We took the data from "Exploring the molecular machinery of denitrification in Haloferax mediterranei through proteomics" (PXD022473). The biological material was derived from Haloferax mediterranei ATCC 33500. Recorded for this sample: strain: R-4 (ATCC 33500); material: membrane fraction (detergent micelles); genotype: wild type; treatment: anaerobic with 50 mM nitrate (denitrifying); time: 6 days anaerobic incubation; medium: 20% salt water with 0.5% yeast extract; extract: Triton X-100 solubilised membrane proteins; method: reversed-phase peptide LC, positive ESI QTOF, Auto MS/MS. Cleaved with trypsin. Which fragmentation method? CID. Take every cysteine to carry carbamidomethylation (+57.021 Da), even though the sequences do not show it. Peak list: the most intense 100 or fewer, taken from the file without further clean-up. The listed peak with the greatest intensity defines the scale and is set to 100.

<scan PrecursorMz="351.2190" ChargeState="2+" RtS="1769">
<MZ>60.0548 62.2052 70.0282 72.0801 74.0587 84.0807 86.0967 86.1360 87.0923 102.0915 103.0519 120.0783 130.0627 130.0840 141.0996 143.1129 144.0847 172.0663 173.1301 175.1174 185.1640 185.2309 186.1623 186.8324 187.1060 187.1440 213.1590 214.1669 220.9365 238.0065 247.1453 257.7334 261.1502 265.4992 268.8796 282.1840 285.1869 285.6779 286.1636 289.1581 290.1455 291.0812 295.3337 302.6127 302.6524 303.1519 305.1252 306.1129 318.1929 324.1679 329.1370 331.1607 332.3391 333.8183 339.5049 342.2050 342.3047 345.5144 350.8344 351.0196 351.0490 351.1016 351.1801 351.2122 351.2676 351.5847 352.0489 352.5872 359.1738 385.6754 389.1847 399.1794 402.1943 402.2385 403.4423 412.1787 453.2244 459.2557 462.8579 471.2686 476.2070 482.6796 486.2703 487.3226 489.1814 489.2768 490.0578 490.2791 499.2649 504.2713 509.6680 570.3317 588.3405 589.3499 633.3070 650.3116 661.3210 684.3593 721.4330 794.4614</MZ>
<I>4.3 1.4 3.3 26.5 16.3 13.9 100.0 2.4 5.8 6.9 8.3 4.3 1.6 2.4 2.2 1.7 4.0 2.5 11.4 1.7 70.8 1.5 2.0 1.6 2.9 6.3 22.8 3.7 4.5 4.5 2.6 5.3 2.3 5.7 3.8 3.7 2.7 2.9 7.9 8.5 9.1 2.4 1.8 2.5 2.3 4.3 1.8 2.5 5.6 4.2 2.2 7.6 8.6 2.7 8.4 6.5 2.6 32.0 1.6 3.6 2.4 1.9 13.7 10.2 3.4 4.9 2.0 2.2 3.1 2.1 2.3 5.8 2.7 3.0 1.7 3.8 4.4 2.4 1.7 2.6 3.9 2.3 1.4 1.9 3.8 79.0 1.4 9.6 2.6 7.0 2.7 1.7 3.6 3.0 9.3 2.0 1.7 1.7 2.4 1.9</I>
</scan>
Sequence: LVSLGGR (prob. 95%)
Modifications: none
Mass error: +0.4 ppm
Bonds covered: 5 of 6
Precursor neutral mass: 700.423 Da
Order taken from the database: none
Peak assignments:
72.0801  imm V
86.0967  imm L/I
175.1174  y1
185.1640  a2
187.1060  internal VS
213.1590  b2
282.1840  b3-H2O
286.1636  y6-NH3^2+
289.1581  y3
342.2050  parent-H2O^2+
402.2385  y4
471.2686  y5-H2O
489.2768  y5
490.2791  y5 iso1
570.3317  y6-H2O
588.3405  y6